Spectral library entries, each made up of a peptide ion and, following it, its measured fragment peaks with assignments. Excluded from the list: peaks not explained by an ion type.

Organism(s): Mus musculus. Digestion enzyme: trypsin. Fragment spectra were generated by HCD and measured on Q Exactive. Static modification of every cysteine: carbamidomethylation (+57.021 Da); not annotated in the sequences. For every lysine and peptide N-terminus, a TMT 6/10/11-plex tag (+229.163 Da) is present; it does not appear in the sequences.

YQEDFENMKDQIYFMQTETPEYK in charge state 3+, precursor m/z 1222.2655
230.1702 [100%] "intact tag"
765.4335 [56%] "y4"
539.3396 [39%] "y2"
376.2754 [37%] "y1"
879.9243 [35%] "b10^2"
765.3610 [33%] "b4"
393.2333 [22%] "b1"
943.9523 [20%] "b11^2"
866.4825 [15%] "y5"
365.2384 [15%] "a1"
1000.4956 [13%] "b12^2"
521.2931 [12%] "b2"
1082.5262 [11%] "b13^2 13C"
650.3329 [10%] "b3"
1096.5734 [9%] "y7"
227.1027 [8%] "internal-PE"
1082.0292 [7%] "b13^2"
1041.4686 [7%] "b6"
120.0811 [6%] "Imm-F"
136.0757 [6%] "Imm-Y"
622.3400 [5%] "a3"
995.5159 [5%] "y6"
977.5128 [5%] "y6-H2O"
668.3889 [4%] "y3"
493.2976 [4%] "a2"
199.1078 [4%] "internal-TP"
912.4270 [4%] "b5"
1355.6664 [3%] "y9"
1207.6091 [3%] "y8-NH3"
1224.6244 [3%] "y8"
383.2191 [2%] "y4^2"
473.2925 [2%] "internal-KD"
Chance of being right: 0.99

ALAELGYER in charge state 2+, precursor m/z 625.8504
230.1701 [100%] "intact tag"
175.1188 [82%] "y1"
614.3709 [62%] "b4"
301.2073 [48%] "b1"
136.0757 [43%] "Imm-Y"
784.4744 [39%] "b6"
637.3306 [28%] "y5"
485.3284 [23%] "b3"
273.2119 [22%] "a1"
414.2909 [22%] "b2"
193.0970 [18%] "internal-GY-CO"
950.4972 [14%] "y8"
158.0922 [14%] "y1-NH3"
727.4532 [11%] "b5"
112.0873 [8%] "Imm-R-NH3"
102.0553 [8%] "Imm-E"
837.4077 [8%] "y7"
386.2959 [8%] "a2"
586.3776 [7%] "a4"
620.3022 [4%] "y5-NH3"
524.2467 [4%] "y4"
919.5419 [4%] "a7"
265.1182 [4%] "internal-YE-CO"
293.1128 [4%] "internal-YE"
157.1084 [3%] "y1-H2O"
287.1358 [3%] "y2-NH3"
947.5390 [3%] "b7"
221.0918 [3%] "internal-GY"
286.1521 [3%] "y2-H2O"
450.1995 [2%] "y3-NH3"
201.0870 [2%] "internal-AE"
Chance of being right: 0.99

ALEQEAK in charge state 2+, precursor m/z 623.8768
230.1702 [100%] "intact tag"
376.2756 [41%] "y1"
414.2913 [22%] "b2"
671.3917 [19%] "b4"
576.3556 [18%] "y3"
543.3341 [17%] "b3"
386.2964 [16%] "a2"
301.2072 [13%] "b1"
833.4570 [13%] "y5"
704.4144 [11%] "y4"
871.4710 [10%] "b6"
447.3128 [9%] "y2"
643.3975 [5%] "a4"
615.3619 [5%] "precursor-NH3^2"
687.3869 [5%] "y4-NH3"
800.4355 [4%] "b5"
515.3398 [4%] "a3"
686.4039 [4%] "y4-H2O"
946.5381 [4%] "y6"
815.4460 [4%] "y5-H2O"
843.4818 [4%] "a6"
614.8688 [3%] "precursor-H2O^2"
Chance of being right: 0.99